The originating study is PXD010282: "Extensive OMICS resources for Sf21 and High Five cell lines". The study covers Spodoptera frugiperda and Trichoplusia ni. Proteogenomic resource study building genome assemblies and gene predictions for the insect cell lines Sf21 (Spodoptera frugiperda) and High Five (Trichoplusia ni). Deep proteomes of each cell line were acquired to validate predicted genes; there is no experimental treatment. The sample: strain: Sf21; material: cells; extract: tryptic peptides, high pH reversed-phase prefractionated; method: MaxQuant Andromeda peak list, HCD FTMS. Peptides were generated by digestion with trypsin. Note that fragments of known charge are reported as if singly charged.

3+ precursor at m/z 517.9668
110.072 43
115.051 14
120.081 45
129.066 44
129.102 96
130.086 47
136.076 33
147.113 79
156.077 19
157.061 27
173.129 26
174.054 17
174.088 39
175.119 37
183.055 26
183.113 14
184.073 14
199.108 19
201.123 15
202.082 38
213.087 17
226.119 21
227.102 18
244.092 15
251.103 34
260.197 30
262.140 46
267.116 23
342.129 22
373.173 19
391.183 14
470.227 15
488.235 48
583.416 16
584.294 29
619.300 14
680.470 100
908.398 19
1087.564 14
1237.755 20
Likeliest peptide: NSINSNNKPPLLLK, 90%
Calculated monoisotopic mass: 1550.8780 Da
Error: +0.3 ppm
Bond coverage: 5 of 13
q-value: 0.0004
Annotated peaks:
110.072 43 ?
115.051 14 ?
120.081 45 ?
129.066 44 ?
129.102 96 y1-H2O
130.086 47 y1-NH3
136.076 33 ?
147.113 79 y1
156.077 19 ?
157.061 27 ?
173.129 26 ?
174.054 17 ?
174.088 39 a2
175.119 37 ?
183.055 26 ?
183.113 14 ?
184.073 14 b2-H2O
199.108 19 ?
201.123 15 ?
202.082 38 b2
213.087 17 ?
226.119 21 ?
227.102 18 ?
244.092 15 ?
251.103 34 ?
260.197 30 y2
262.140 46 ?
267.116 23 ?
342.129 22 ?
373.173 19 ?
391.183 14 ?
470.227 15 ?
488.235 48 ?
583.416 16 y5
584.294 29 ?
619.300 14 ?
680.470 100 y6
908.398 19 ?
1087.564 14 ?
1237.755 20 ?